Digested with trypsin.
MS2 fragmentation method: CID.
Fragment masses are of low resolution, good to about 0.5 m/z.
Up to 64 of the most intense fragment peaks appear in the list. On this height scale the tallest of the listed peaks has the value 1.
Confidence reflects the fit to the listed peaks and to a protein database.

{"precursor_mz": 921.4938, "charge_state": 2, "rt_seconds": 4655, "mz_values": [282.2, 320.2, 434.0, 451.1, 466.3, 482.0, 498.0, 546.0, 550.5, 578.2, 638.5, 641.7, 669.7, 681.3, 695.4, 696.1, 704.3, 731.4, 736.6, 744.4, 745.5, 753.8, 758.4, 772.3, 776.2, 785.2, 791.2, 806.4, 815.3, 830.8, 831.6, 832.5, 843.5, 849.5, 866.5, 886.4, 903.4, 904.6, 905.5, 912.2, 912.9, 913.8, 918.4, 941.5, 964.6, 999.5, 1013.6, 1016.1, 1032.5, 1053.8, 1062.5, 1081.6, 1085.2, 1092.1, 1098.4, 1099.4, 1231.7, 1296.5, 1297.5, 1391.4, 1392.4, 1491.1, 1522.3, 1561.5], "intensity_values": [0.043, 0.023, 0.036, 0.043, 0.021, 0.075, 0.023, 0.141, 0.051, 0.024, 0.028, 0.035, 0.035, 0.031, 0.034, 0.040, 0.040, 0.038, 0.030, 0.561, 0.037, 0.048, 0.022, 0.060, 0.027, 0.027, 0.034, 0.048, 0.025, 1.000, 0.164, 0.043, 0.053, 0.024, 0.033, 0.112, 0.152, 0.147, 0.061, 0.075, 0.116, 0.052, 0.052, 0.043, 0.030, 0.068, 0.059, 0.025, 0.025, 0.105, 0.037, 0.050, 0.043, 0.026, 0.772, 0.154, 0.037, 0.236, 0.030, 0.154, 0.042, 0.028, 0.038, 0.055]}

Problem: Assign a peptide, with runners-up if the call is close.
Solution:
1. DGM(+15.99)LIGPEGLVPPVVAVY - 0.99

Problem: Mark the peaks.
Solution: y4 451.1 | y7 744.4 | y8 843.5 | y10 1013.6 | y13 1296.5 | b3 320.2 | b5 546.0 | b9 886.4 | b10 999.5 | b11 1098.4 | b14 1391.4 | y7 M+1 745.5 | b11 M+1 1099.4 | y13 M+1 1297.5 | b14 M+1 1392.4

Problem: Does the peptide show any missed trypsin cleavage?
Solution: No site was missed.